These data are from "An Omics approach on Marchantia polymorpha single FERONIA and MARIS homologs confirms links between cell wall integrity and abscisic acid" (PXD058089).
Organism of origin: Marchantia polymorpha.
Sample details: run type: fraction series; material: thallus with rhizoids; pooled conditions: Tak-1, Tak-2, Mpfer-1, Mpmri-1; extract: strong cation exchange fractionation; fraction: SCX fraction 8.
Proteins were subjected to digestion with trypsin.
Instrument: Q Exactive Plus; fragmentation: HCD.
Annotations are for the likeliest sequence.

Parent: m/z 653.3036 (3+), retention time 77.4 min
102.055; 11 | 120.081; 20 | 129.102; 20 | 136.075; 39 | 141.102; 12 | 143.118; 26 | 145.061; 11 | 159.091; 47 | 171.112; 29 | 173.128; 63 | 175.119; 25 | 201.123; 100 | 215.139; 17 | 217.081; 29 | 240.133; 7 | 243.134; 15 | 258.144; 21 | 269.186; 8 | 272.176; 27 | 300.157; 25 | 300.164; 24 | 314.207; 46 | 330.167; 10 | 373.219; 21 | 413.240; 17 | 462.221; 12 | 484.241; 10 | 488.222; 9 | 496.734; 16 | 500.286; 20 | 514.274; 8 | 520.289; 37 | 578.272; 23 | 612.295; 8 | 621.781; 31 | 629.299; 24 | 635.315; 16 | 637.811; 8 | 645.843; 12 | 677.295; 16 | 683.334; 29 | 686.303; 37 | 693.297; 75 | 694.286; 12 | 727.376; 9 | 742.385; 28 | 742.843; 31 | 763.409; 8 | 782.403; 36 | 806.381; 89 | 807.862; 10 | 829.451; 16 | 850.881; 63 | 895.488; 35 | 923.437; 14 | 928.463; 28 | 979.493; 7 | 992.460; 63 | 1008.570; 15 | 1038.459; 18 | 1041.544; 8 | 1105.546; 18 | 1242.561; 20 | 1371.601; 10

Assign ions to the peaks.
y1 +R (175.119), y3 +PT (373.219), y4 +F (520.289), y5 +D (635.315), y6 +K (763.409), y7 +C[Carbamidomethyl] (923.437), y7 2+ (462.221), y8 +D (1038.459), y10 +GF (1242.561), y10 2+ (621.781), y11 +E (1371.601), y11 2+ (686.303), y12 2+ +I (742.843), y14 2+ +SE (850.881), b2 +SG (145.061), b3 +I (258.144), y11-H2O 2+ (677.295), b3-H2O (240.133), IEG internal (300.157), ISE internal (330.167), imm E (102.055), imm F (120.081)

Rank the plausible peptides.
SGISEIEGFDC[Carbamidomethyl]KDFPTR [0.99]

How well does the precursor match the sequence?
A theoretical m/z of 653.3035 puts the error at +0.1 ppm.

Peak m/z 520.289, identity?
Assignment for m/z 520.289: y4, i.e. the last 4 residues (FPTR), charge 1+.

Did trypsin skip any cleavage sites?
The enzyme failed to cut after K12, giving a count of 1.

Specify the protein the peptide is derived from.
beta-ketoacyl-[acyl-carrier-protein] synthase I (Mp_6g02510, A0AAF6BMT1), residues 195 to 211; number of other genes with the same peptide: 1.